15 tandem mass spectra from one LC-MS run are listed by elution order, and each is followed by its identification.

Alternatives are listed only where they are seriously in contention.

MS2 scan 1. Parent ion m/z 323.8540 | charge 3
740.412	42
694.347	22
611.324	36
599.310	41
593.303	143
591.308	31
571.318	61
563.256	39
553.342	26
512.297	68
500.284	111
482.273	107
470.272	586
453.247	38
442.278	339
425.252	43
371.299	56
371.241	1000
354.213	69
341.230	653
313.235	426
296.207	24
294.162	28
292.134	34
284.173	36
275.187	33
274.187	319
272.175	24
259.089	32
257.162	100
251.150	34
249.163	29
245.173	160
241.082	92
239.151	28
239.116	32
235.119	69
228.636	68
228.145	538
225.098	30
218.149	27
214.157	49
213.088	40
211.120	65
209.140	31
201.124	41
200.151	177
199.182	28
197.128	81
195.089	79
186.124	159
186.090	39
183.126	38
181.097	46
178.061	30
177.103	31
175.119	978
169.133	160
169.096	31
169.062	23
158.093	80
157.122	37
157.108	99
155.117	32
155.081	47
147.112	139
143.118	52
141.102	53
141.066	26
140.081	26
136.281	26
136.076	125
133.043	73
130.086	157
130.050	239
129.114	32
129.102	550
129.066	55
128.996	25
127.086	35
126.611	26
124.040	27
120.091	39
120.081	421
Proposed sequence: RAIEEPVR
Assignment confidence: 0.99
Peak assignments:
y1 175.119
y2 274.187
y3 371.241
y3^2 186.124
y4 500.284
b2 228.145
b3 341.230
b4 470.272
b5 599.310
y1-18 157.108
y1-17 158.093
y2-17 257.162
y3-17 354.213
y4-18 482.273
b2-17 211.120
b4-17 453.247
a1 129.114
a2 200.151
a3 313.235
a4 442.278
a5 571.318
PV-28 internal 169.133
PV internal 197.128

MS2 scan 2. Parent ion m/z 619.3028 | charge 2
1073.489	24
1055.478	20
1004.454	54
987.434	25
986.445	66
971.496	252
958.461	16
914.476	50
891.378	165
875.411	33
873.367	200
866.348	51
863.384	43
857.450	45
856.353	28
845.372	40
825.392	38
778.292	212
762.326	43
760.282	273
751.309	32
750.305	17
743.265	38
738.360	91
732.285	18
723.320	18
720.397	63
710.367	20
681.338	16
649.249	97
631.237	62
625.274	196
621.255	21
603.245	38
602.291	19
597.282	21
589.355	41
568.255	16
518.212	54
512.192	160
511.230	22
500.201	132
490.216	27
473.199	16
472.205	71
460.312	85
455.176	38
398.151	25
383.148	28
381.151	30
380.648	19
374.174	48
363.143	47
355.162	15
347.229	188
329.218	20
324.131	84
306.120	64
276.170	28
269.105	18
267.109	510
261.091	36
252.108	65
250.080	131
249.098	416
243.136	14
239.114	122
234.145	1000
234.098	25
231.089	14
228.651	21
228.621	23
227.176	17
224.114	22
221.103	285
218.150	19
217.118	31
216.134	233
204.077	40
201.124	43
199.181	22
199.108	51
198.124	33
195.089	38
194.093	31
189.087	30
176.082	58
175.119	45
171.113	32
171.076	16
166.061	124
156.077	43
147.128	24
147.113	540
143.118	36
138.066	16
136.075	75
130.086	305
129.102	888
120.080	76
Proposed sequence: EHGGHMEIISK
Assignment confidence: 0.99
Peak assignments:
y1 147.113
y2 234.145
y3 347.229
y4 460.312
y5 589.355
y6 720.397
y7 857.450
y8 914.476
y9 971.496
b2 267.109
b3 324.131
b4 381.151
b5 518.212
b6 649.249
b7 778.292
b8 891.378
b9 1004.454
y1-18 129.102
y1-17 130.086
y2-18 216.134
y2-17 217.118
y3-18 329.218
b2-18 249.098
b3-18 306.120
b4-18 363.143
b5-18 500.201
b6-18 631.237
b7-18 760.282
b7-18^2 380.648
b8-18 873.367
b9-18 986.445
b10-18 1073.489
a2 239.114
a5 490.216
a6 621.255
a8 863.384
HG internal 195.089
II-28 internal 199.181
IS internal 201.124
II internal 227.176
HGG internal 252.108
ME internal 261.091
HM internal 269.105
MEI internal 374.174
GGHM internal 383.148
HME internal 398.151
HMEI internal 511.230

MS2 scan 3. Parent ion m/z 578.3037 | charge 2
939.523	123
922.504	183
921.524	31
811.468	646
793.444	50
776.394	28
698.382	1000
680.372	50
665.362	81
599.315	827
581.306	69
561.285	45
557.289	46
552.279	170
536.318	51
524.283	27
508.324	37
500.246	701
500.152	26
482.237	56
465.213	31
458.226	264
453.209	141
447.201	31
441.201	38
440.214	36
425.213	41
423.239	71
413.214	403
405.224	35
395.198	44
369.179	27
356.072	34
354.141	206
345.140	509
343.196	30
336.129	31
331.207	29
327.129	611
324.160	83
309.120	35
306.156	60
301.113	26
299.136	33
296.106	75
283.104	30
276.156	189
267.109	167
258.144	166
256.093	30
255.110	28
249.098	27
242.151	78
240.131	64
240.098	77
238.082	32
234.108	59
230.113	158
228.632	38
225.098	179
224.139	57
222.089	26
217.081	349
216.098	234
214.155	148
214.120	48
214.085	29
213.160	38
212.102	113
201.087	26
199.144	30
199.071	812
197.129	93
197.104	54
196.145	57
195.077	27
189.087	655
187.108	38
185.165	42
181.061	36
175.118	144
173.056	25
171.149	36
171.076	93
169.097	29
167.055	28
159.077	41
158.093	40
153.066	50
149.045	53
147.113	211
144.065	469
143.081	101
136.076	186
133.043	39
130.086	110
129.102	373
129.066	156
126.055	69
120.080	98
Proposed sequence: DTQLVVSHEK
Assignment confidence: 0.99
Peak assignments:
y1 147.113
y2 276.156
y3 413.214
y4 500.246
y5 599.315
y6 698.382
y7 811.468
y8 939.523
b2 217.081
b3 345.140
b4 458.226
b5 557.289
y1-18 129.102
y1-17 130.086
y2-18 258.144
y4-18 482.237
y5-18 581.306
y6-18 680.372
y8-17 922.504
b2-18 199.071
b3-18 327.129
b4-18 440.214
b4-17 441.201
a2 189.087
VS-18 internal 169.097
VV-28 internal 171.149
LV-28 internal 185.165
VS internal 187.108
SH-28 internal 197.104
VV internal 199.144
TQ-18 internal 212.102
LV internal 213.160
QL-28 internal 214.155
SH internal 225.098
TQ internal 230.113
QL internal 242.151
HE-18 internal 249.098
HE internal 267.109
SHE-18 internal 336.129
TQL internal 343.196
SHE internal 354.141
VSHE internal 453.209

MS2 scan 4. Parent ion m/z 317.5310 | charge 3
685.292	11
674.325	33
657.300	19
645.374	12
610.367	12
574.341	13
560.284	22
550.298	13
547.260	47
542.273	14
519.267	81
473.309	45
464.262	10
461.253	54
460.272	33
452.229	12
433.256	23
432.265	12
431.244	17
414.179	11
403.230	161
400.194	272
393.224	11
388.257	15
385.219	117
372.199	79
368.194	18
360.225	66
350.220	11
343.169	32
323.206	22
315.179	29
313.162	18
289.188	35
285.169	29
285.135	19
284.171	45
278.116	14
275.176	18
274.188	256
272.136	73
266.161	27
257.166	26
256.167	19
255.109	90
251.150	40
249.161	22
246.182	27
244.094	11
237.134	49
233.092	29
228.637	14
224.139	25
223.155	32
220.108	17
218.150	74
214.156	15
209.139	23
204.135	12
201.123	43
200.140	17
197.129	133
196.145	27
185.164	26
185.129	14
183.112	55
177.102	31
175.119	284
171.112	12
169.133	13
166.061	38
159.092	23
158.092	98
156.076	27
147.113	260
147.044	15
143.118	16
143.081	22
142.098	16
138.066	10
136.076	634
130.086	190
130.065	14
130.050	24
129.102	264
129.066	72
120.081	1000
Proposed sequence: QIVHIAAAK
Assignment confidence: 0.99
Peak assignments:
y1 147.113
y2 218.150
y3 289.188
y4 360.225
y5 473.309
y6 610.367
y1-18 129.102
y1-17 130.086
y2-18 200.140
y2-17 201.123
b2-18 224.139
b3-18 323.206
b4-18 460.272
b4-17 461.253
b5-17 574.341
b6-17 645.374
a2 214.156

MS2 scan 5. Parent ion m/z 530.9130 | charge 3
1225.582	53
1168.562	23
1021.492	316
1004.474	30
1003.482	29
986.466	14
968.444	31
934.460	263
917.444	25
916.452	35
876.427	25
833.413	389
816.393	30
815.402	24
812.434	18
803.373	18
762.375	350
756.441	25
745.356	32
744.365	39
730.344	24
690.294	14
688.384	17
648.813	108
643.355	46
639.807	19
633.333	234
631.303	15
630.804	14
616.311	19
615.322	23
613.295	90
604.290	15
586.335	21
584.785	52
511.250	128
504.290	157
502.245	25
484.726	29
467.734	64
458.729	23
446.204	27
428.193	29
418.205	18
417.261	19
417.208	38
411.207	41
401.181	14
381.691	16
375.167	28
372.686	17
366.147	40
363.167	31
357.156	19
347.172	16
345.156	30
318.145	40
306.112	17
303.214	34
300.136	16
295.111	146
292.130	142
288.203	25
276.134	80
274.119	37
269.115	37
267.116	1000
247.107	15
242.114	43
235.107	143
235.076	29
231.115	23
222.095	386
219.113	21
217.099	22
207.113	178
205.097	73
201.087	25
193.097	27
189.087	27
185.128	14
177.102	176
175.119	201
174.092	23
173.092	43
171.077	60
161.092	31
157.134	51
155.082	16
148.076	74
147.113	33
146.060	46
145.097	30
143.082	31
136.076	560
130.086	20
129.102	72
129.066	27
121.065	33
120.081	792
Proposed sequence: MYAGFSTAEESNKR
Assignment confidence: 0.99
Peak assignments:
y1 175.119
y2 303.214
y3 417.261
y4 504.290
y5 633.333
y6 762.375
y6^2 381.691
y7 833.413
y7^2 417.208
y8 934.460
y8^2 467.734
y9 1021.492
y9^2 511.250
y10 1168.562
y10^2 584.785
y11 1225.582
y11^2 613.295
y12^2 648.813
y13^2 730.344
b2 295.111
b3 366.147
y5-18 615.322
y5-17 616.311
y6-18 744.365
y6-18^2 372.686
y7-18 815.402
y7-17 816.393
y8-18 916.452
y8-18^2 458.729
y9-18 1003.482
y9-17 1004.474
y9-18^2 502.245
y11-18^2 604.290
y12-18^2 639.807
a2 267.116
AG internal 129.066
TA-28 internal 145.097
TA-18 internal 155.082
ST-28 internal 161.092
ST-18 internal 171.077
TA internal 173.092
GF-28 internal 177.102
ST internal 189.087
AE internal 201.087
GF internal 205.097
YA-28 internal 207.113
YA internal 235.107
AGF internal 276.134
YAG internal 292.130
AGFS internal 363.167
immonium F 120.081
immonium Y 136.076

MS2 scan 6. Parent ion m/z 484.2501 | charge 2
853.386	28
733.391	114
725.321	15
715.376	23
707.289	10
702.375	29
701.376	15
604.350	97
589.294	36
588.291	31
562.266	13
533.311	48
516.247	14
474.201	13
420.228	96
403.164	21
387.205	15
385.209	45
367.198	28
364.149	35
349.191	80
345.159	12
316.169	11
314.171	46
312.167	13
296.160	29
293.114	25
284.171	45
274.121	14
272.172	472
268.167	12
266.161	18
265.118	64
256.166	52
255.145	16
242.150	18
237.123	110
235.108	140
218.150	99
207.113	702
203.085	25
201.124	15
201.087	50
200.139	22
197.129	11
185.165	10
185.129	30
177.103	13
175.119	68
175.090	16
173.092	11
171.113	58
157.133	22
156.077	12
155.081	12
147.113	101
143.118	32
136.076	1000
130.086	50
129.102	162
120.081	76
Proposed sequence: AYEAIAMAK
Assignment confidence: 0.99
Peak assignments:
y1 147.113
y2 218.150
y3 349.191
y4 420.228
y5 533.311
y6 604.350
y7 733.391
y7^2 367.198
b2 235.108
b3 364.149
y1-18 129.102
y1-17 130.086
y2-18 200.139
y2-17 201.124
y7-18 715.376
a2 207.113
AI-28 internal 157.133
EA-28 internal 173.092
AM-28 internal 175.090
AI internal 185.129
EA internal 201.087
AM internal 203.085
AIA internal 256.166
YE-28 internal 265.118
AMA internal 274.121
YE internal 293.114
EAI-18 internal 296.160
EAI internal 314.171
IAM internal 316.169
EAIA internal 385.209
AIAM internal 387.205
immonium Y 136.076

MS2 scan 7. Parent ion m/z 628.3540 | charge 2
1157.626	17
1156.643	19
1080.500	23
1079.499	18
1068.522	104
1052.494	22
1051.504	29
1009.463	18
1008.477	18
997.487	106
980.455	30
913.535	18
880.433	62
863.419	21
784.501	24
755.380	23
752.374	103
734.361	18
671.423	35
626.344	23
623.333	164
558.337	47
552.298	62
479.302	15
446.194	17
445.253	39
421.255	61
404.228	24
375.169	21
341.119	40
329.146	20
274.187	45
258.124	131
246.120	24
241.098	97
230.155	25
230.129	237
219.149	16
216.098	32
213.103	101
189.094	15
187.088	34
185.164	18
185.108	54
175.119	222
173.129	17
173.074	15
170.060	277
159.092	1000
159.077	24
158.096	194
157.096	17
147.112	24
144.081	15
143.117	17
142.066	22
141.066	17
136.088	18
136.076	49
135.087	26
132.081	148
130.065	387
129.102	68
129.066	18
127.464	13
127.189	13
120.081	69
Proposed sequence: VGGEELLIAAQR
Assignment confidence: 0.90
Peak assignments:
y1 175.119
y4 445.253
y5 558.337
y6 671.423
y7 784.501
y8 913.535
y11 1156.643
b2 157.096
a2 129.102

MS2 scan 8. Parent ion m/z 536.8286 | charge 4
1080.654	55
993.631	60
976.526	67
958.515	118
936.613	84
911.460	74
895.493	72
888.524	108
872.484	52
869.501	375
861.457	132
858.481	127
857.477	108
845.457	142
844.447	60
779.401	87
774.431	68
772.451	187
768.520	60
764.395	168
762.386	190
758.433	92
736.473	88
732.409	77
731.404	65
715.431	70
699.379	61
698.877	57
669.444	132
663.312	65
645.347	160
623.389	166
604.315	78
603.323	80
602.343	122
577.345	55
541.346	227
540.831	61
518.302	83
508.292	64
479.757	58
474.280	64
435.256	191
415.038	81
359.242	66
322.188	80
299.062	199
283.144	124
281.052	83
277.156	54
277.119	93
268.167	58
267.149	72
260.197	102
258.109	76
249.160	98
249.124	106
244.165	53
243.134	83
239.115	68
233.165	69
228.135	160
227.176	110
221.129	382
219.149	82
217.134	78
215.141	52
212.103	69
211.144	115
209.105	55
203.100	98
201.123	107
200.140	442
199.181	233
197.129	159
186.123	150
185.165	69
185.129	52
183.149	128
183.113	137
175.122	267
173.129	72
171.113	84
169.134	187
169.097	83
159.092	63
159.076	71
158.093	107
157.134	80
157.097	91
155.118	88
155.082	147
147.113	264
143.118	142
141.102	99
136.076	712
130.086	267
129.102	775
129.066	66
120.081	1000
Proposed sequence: KPLLGNITGGLSGPAVKPVAVR
Assignment confidence: 0.90
Peak assignments:
y1 175.122
y5 541.346
y6 669.444
y7 768.520
y9 936.613
y10 993.631
y11 1080.654
y11^2 540.831
b6 623.389
b7 736.473
y1-17 158.093

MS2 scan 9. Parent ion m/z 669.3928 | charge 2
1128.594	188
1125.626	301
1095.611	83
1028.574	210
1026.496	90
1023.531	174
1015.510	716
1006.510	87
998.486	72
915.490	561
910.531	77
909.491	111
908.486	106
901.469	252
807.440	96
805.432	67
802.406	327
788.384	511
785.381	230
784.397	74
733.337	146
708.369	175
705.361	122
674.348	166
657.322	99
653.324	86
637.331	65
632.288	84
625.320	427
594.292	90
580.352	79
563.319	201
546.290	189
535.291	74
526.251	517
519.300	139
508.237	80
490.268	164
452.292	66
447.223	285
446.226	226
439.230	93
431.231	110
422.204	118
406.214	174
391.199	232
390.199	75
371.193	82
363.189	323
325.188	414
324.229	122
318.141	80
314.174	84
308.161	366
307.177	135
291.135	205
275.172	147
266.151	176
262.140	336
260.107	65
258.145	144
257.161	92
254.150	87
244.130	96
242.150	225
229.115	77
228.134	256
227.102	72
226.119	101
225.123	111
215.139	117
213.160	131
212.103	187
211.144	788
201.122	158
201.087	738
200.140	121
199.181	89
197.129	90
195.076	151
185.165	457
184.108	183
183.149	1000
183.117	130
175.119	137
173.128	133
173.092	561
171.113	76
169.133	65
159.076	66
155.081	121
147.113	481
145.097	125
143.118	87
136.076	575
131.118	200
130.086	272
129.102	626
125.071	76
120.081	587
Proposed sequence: LVPLIQQVGGADK
Assignment confidence: 0.99
Peak assignments:
y1 147.113
y2 262.140
y4 390.199
y5 447.223
y6 546.290
y7 674.348
y8 802.406
y9 915.490
y10 1028.574
y11 1125.626
y11^2 563.319
b2 213.160
y1-18 129.102
y1-17 130.086
y2-18 244.130
y7-17 657.322
y8-18 784.397
y8-17 785.381
a2 185.165
PLI internal 324.229

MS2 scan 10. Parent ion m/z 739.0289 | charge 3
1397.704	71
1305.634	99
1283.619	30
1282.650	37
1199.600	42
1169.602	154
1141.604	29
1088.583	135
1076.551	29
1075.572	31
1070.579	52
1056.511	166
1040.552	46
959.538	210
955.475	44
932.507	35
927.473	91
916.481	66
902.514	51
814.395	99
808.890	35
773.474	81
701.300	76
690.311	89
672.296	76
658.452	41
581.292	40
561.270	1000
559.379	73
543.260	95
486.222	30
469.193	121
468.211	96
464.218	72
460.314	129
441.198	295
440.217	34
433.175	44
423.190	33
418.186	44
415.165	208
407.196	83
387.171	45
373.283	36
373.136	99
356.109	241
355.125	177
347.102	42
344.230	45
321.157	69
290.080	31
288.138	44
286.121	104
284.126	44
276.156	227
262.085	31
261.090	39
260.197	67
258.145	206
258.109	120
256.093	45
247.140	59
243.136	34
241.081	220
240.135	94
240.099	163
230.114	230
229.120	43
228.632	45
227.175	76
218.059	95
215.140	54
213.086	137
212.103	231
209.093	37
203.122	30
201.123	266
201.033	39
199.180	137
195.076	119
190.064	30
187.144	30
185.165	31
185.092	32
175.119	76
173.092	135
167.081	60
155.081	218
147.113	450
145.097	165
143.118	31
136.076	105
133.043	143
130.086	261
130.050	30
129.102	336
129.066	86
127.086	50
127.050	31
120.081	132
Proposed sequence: QEDIITC(+57.02)RPADLLEPGMEK
Assignment confidence: 0.99
Peak assignments:
y1 147.113
y2 276.156
y3 407.196
y4 464.218
y5 561.270
y6 690.311
y8 916.481
y11 1199.600
y14^2 808.890
b2 258.109
b3 373.136
b4 486.222
y1-18 129.102
y1-17 130.086
y2-18 258.145
y5-18 543.260
y6-18 672.296
b2-18 240.099
b2-17 241.081
b3-18 355.125
b3-17 356.109
b4-18 468.211
b4-17 469.193
b5-18 581.292
a2 230.114
PG-28 internal 127.086
PG internal 155.081
IT-28 internal 187.144
II-28 internal 199.180
DI-28 internal 201.123
IT internal 215.140
II internal 227.175
DI internal 229.120
LE internal 243.136
ME internal 261.090
TC(+57.02) internal 262.085
PAD internal 284.126
PGM internal 286.121
EPGM internal 415.165
TC(+57.02)R internal 418.186
immonium C(cam) 133.043

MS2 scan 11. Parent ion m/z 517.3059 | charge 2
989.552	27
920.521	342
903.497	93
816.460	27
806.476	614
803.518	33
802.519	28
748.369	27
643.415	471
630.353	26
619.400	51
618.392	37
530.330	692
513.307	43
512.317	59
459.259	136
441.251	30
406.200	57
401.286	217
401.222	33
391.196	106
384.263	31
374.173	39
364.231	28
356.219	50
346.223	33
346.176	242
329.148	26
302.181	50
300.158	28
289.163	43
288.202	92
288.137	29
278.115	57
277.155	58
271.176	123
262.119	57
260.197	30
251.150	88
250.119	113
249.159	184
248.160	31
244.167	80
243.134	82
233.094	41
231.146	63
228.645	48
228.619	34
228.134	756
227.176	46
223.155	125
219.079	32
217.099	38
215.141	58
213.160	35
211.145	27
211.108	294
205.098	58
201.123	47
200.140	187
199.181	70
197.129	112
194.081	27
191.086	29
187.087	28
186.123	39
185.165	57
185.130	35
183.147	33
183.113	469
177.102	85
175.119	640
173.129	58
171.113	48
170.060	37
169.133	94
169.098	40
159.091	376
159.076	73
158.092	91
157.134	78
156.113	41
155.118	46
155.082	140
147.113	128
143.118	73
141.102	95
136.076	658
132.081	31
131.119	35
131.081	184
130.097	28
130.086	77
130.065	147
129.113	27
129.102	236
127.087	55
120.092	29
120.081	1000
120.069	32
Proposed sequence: LNYIELLR
Assignment confidence: 0.99
Peak assignments:
y1 175.119
y2 288.202
y3 401.286
y4 530.330
y5 643.415
y6 806.476
y7 920.521
b2 228.134
b3 391.196
y1-17 158.092
y2-17 271.176
y3-17 384.263
y4-18 512.317
y4-17 513.307
y7-17 903.497
b2-17 211.108
b3-17 374.173
a2 200.140
LL-28 internal 199.181
IE-28 internal 215.141
LL internal 227.176
IE internal 243.134
YI-28 internal 249.159
NY-28 internal 250.119
YI internal 277.155
NY internal 278.115
IEL internal 356.219
YIE internal 406.200
immonium R 129.113
immonium Y 136.076

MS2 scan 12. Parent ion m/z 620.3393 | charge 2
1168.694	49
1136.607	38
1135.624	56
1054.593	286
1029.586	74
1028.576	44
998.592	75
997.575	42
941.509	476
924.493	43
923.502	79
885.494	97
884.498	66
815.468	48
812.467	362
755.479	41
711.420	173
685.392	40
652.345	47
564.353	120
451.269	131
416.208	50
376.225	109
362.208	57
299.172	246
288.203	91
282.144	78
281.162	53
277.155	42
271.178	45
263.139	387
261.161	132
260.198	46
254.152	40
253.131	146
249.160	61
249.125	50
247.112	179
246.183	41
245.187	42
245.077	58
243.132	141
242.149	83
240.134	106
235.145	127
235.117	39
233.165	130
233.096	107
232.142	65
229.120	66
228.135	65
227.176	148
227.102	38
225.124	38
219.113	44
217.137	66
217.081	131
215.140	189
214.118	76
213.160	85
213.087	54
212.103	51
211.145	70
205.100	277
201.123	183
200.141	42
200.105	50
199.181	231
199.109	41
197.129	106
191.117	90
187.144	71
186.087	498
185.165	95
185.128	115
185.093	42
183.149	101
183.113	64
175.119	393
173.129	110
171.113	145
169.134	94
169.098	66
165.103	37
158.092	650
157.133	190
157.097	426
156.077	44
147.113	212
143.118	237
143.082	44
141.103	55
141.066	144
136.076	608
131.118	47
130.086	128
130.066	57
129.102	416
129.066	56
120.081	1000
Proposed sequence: NALETFLYIR
Assignment confidence: 0.99
Peak assignments:
y1 175.119
y2 288.203
y3 451.269
y4 564.353
y5 711.420
y6 812.467
y7 941.509
y8 1054.593
b2 186.087
b3 299.172
y7-18 923.502
b3-18 281.162
b3-17 282.144
a2 158.092
a3 271.178
TFL internal 362.208
immonium F 120.081
immonium Y 136.076

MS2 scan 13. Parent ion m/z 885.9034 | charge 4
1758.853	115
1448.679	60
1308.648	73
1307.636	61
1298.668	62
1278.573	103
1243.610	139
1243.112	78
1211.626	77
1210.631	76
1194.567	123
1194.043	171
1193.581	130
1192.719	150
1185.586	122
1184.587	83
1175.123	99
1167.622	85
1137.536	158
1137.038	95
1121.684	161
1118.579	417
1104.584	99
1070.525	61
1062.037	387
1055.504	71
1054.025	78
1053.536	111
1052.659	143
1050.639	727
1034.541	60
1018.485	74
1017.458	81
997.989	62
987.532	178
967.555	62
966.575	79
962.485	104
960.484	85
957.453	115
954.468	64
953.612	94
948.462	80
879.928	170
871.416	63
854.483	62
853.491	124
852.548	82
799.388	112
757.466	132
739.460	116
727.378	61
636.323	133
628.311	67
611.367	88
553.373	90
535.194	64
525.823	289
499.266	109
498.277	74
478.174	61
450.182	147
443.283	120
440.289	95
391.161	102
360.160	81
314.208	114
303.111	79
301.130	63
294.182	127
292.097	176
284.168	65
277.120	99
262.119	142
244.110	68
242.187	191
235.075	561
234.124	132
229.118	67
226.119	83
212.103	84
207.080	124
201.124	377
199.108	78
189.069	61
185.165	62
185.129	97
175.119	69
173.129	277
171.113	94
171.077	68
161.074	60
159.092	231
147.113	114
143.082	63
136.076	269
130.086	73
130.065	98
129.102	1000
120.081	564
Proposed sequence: M(+15.99)SGWGMNFEVLYDVHPNVGLGGFMSYHTNHK
Assignment confidence: 0.99
Peak assignments:
y1 147.113
y2 284.168
y4 499.266
y5 636.323
y6 799.388
y8 1017.458
y11 1278.573
y13 1448.679
y16 1758.853
y16^2 879.928
y17^2 948.462
y18^2 997.989
y19^2 1055.504
y20^2 1137.038
y21^2 1193.581
y22^2 1243.112
y23^2 1307.636
b2 235.075
b3 292.097
b4 478.174
b5 535.194
y1-18 129.102
y1-17 130.086
y16-17^2 871.416
y21-18^2 1184.587
b2-64 171.077
a2 207.080
a4 450.182
GGF internal 262.119
GWG internal 301.130
GMN internal 303.111
NFE internal 391.161
immonium F 120.081
immonium Y 136.076
immonium W 159.092
y20^2 iso1 1137.536
y22^2 iso1 1243.610

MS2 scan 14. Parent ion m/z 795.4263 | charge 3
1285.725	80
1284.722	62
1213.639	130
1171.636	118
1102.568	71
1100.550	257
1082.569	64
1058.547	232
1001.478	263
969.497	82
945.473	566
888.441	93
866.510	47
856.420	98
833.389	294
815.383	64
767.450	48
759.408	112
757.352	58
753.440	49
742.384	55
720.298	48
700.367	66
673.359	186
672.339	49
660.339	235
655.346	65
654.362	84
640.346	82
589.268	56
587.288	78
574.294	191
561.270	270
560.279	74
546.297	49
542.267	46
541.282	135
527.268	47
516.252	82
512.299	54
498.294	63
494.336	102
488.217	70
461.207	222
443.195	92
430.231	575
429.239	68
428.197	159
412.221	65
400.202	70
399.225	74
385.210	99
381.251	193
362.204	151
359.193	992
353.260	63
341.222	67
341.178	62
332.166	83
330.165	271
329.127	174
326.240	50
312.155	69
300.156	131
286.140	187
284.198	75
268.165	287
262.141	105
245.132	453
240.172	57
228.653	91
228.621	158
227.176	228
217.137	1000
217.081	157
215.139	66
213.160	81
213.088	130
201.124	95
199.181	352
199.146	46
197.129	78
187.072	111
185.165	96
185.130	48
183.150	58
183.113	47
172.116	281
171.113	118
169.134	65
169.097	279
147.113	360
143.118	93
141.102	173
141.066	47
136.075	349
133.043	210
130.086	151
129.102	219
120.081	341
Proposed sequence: MISEIVC(+57.02)PAVLLLGEVVMAPDK
Assignment confidence: 0.99
Peak assignments:
y1 147.113
y2 262.141
y3 359.193
y4 430.231
y5 561.270
y6 660.339
y7 759.408
y8 888.441
y9 945.473
y10 1058.547
y11 1171.636
y12 1284.722
b2 245.132
b3 332.166
b4 461.207
b5 574.294
b6 673.359
b7 833.389
b9 1001.478
b10 1100.550
b11 1213.639
y1-18 129.102
y1-17 130.086
y3-18 341.178
y4-18 412.221
y7-17 742.384
b4-18 443.195
b6-18 655.346
b7-18 815.383
a2 217.137
a5 546.297
PA-28 internal 141.102
AV-28 internal 143.118
PA internal 169.097
AV internal 171.113
IS-18 internal 183.113
IV-28 internal 185.165
GE internal 187.072
VV internal 199.146
LL-28 internal 199.181
IS internal 201.124
PD internal 213.088
IV internal 213.160
SE internal 217.081
LL internal 227.176
PAV internal 268.165
AVL internal 284.198
GEV internal 286.140
LGE internal 300.156
ISE-18 internal 312.155
C(+57.02)PA internal 329.127
ISE internal 330.165
PAVL internal 381.251
GEVV internal 385.210
LGEV internal 399.225
VC(+57.02)PA internal 428.197
PAVLL internal 494.336
immonium C(cam) 133.043
y12 iso1 1285.725

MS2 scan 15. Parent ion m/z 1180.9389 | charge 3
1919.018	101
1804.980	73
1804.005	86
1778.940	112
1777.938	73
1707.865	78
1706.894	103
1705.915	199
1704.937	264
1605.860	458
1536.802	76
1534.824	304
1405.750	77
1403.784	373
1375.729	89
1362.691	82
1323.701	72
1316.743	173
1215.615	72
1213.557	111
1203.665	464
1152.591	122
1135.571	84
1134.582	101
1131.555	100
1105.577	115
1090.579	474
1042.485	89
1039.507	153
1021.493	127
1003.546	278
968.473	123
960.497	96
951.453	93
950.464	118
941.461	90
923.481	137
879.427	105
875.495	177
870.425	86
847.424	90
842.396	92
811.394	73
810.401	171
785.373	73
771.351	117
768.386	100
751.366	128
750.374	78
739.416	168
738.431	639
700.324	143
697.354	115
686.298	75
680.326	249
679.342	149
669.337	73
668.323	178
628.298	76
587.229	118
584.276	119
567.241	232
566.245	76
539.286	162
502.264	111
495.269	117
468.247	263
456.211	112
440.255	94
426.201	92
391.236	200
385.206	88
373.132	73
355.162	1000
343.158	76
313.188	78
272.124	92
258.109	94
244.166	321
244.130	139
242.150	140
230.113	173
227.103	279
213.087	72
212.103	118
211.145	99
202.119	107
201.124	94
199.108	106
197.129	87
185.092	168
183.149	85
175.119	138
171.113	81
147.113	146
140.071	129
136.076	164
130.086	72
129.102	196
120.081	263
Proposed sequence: QTPEQIAEAALQEDVNVVAMSILSGAHPHLFPK
Assignment confidence: 0.99
Peak assignments:
y1 147.113
y2 244.166
y3 391.236
y6 738.431
y7 875.495
y9 1003.546
y10 1090.579
y11 1203.665
y12 1316.743
y13 1403.784
y14 1534.824
y15 1605.860
y16 1704.937
y17 1804.005
y32^2 1706.894
b2 230.113
b4 456.211
b5 584.276
b6 697.354
b7 768.386
b9 968.473
b10 1039.507
b11 1152.591
y1-18 129.102
y1-17 130.086
b2-18 212.103
b2-17 213.087
b5-17 567.241
b6-18 679.342
b6-17 680.326
b7-18 750.374
b7-17 751.366
b8-18 879.427
b9-18 950.464
b9-17 951.453
b10-18 1021.493
b11-18 1134.582
b11-17 1135.571
a2 202.119
VA internal 171.113
TP internal 199.108
SI internal 201.124
PE internal 227.103
QI internal 242.150
EQ internal 258.109
AEA internal 272.124
QIA internal 313.188
PEQ internal 355.162
IAEA internal 385.206
PEQI internal 468.247
PHLF internal 495.269
PEQIA internal 539.286
PEQIAE internal 668.323
immonium F 120.081

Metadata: Digestion: trypsin. Fragmentation: HCD; instrument: Q Exactive HF.